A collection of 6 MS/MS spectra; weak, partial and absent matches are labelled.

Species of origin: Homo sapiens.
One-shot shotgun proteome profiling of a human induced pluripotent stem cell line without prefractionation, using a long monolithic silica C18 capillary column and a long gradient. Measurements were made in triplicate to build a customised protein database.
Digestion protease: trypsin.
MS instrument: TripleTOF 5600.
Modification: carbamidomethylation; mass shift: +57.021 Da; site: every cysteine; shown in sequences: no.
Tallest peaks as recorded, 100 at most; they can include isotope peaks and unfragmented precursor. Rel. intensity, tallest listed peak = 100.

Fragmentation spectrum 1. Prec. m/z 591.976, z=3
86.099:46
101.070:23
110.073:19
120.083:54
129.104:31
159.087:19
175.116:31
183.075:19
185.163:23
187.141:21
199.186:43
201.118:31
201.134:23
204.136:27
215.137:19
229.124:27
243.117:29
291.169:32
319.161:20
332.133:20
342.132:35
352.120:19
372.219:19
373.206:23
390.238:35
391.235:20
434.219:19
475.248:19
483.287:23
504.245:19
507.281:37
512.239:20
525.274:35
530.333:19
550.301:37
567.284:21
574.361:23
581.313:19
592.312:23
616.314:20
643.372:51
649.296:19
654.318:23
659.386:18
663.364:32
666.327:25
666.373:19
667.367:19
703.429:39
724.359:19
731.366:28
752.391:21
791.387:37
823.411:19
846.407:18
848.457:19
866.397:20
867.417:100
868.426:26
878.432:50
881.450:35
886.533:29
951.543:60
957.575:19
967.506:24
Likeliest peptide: no peptide assigned

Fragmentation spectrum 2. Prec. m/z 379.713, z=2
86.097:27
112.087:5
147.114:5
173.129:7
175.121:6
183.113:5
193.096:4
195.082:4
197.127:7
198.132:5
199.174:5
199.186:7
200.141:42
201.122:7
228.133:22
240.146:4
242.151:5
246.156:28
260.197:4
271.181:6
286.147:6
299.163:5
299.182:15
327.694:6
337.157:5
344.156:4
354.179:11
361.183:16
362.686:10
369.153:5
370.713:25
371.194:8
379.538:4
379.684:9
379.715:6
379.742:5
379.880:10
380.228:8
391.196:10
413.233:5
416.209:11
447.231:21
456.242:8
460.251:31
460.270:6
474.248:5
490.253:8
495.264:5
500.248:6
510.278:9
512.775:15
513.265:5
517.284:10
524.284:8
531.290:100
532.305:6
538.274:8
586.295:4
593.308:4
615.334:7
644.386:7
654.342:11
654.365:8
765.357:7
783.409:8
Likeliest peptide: NLAVDAR, 70%
Interpreted peaks:
86.097	Imm-L/I
112.087	Imm-R-NH3
175.121	y1
200.141	a2
228.133	b2
246.156	y2
271.181	a3
344.156	y3-NH3
361.183	y3
370.713	precursor-H2O++
371.194	precursor-NH3++
460.251	y4
495.264	b5-H2O
513.265	b5
531.290	y5

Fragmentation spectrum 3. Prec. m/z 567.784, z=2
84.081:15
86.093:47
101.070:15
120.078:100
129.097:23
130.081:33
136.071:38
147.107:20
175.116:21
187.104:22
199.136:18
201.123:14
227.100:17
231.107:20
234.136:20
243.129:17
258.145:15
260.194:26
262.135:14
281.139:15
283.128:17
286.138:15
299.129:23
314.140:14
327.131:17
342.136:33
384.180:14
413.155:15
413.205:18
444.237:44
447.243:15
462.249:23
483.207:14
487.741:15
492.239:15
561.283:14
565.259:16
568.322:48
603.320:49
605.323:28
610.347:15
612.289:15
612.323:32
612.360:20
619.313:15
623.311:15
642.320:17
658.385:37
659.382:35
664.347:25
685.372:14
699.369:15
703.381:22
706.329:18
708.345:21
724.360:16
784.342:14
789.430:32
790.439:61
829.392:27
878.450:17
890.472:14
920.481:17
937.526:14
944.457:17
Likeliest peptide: no confident match

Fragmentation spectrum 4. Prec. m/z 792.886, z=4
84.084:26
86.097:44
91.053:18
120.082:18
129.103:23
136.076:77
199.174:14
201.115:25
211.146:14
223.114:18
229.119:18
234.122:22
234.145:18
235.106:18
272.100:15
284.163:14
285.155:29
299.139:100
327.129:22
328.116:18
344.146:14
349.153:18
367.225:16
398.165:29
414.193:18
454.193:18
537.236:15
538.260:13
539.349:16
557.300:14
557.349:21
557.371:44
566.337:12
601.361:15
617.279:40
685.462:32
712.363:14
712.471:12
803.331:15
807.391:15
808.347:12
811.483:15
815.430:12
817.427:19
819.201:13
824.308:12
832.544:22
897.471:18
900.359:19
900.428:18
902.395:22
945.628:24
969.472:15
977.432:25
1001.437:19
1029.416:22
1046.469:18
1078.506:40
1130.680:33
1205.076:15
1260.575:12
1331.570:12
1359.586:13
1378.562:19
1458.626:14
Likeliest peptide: no peptide assigned

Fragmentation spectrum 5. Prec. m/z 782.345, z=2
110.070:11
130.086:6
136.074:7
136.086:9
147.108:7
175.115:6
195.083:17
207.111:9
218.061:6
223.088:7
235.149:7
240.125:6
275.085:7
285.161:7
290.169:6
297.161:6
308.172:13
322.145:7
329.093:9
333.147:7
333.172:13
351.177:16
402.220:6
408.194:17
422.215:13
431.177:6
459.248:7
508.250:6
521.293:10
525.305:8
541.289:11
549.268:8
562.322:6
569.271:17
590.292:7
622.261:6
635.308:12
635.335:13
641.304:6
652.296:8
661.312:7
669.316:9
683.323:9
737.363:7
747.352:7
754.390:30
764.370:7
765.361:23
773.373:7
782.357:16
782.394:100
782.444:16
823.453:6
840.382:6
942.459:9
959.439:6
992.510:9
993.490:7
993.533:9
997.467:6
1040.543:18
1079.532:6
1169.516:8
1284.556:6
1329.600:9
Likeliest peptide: unassigned

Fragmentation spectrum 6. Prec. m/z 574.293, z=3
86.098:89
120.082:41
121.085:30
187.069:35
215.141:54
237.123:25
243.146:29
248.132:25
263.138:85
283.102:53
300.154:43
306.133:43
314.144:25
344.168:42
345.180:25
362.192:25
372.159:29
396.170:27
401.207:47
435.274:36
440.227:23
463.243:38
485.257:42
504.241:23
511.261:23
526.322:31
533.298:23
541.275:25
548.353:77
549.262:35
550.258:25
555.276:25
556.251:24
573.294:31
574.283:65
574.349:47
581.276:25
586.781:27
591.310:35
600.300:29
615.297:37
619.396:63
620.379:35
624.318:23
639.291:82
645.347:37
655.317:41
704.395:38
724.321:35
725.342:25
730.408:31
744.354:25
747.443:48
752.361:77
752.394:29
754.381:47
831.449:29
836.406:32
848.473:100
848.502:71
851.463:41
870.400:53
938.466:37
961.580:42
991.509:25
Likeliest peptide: NPWTGVSQFLQTSQK, 75%
Interpreted peaks:
86.098	Imm-L/I
120.082	Imm-F
345.180	y3-NH3
463.243	y4
556.251	b5
591.310	y5
655.317	b6
704.395	y6
851.463	y7
870.400	b8